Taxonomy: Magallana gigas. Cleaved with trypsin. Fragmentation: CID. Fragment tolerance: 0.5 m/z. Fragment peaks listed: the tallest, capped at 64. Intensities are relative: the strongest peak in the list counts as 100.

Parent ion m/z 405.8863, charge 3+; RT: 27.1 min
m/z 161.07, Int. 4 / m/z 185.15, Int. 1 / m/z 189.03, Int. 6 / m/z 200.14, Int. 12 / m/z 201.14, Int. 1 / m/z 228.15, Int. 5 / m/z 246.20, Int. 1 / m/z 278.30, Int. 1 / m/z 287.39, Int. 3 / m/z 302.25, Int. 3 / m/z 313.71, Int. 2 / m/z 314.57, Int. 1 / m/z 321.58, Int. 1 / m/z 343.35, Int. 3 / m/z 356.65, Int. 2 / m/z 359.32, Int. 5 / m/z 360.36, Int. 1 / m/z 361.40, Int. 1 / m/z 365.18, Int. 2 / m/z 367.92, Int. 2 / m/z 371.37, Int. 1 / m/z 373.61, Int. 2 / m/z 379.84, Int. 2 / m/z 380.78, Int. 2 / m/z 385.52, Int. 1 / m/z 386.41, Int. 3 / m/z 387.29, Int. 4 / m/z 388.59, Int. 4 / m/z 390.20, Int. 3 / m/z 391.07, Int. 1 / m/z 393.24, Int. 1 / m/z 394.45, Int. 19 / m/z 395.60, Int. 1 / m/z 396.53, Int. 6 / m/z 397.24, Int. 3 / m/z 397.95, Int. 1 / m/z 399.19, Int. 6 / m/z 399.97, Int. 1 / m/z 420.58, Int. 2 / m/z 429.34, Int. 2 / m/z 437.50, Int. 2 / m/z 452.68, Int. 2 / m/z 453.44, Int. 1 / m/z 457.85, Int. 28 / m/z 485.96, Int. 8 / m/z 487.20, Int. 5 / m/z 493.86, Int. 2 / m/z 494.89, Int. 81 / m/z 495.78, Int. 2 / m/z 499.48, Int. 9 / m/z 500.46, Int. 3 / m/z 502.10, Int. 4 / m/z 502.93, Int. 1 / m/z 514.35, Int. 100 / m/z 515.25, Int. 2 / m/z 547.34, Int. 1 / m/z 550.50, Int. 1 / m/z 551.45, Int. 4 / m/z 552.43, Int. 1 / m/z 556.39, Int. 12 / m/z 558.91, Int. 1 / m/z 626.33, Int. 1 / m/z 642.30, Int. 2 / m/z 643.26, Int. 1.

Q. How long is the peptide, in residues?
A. Peptide length = 10 residues.

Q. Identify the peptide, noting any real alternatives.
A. NIDRETQLAR
Confidence: 0.99

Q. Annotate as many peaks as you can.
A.
y8 2+: 494.89
y9 2+: 551.45
b3: 343.35
b4: 499.48
a2: 200.14
b4 isotope: 500.46

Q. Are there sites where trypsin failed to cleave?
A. The peptide has 1, after R4.

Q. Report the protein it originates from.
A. Cadherin-23 (CGI_10025805, K1PXB6), residues 389 to 398 (other genes whose proteins hold it: 1).

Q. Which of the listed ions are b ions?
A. b3 and b4.